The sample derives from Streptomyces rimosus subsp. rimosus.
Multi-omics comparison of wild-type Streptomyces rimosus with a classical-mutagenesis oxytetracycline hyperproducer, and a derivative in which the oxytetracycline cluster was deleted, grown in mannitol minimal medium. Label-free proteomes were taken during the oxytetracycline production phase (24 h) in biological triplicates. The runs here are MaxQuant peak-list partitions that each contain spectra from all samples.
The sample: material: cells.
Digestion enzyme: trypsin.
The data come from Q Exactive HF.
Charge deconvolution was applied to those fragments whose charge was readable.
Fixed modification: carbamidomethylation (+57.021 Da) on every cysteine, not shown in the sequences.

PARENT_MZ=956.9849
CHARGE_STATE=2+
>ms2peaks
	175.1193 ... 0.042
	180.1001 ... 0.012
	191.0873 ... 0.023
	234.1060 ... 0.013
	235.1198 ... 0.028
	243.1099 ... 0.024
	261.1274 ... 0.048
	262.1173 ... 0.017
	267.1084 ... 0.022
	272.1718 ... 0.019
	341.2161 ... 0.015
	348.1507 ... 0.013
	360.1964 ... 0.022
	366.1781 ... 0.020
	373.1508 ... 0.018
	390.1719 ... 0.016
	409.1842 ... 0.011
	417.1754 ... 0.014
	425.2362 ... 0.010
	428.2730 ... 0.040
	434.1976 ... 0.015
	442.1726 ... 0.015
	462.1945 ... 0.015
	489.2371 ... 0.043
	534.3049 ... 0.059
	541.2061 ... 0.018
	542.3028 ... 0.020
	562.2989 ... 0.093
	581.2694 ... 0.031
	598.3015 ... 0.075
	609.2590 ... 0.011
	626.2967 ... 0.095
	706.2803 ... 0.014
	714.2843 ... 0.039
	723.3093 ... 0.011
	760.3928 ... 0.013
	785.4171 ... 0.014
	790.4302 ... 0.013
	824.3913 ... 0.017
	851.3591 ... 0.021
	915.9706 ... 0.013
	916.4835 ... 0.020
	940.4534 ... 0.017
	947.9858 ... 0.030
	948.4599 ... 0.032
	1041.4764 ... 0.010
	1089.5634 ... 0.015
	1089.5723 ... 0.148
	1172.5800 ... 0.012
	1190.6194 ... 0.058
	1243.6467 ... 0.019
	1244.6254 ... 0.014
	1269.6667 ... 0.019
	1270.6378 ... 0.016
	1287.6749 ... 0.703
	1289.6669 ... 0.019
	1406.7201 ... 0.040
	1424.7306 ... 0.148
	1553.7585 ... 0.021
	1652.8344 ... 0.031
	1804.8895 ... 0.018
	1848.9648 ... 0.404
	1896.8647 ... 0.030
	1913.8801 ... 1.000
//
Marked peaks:
175.12,y1 +R
790.43,y8
1089.57,y11 +PAM
1190.62,y12 +T
1287.67,y13 +P
1424.73,y14 +H
1553.76,y15 +E
1652.83,y16 +V
261.13,b2 +LM[Oxidation]
360.20,b3 +V
489.24,b4 +E
626.30,b5 +H
824.39,b7 +PT
1269.67,y13-18
1270.64,y13-17
1406.72,y14-18
425.24,b4-64
562.30,b5-64
598.30,a5
947.99,precursor-18^2+
948.46,precursor-17^2+
366.18,internal VEH
Peptide call: LM[Oxidation]VEHPTPAMASITGSVR [90%]
Error: +0.3 ppm
Intensity explained: 44%
Bonds covered: 8 of 17
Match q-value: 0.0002
Protein: Gamma-aminobutyraldehyde dehydrogenase (prr2, A0ABY3Z2F9)
Protein positions: 220-237
Protein's organism: Streptomyces rimosus
Observed mass: 1911.955 Da
Residues whose order the peaks leave open: L1-M2, P8-M10, A11-V17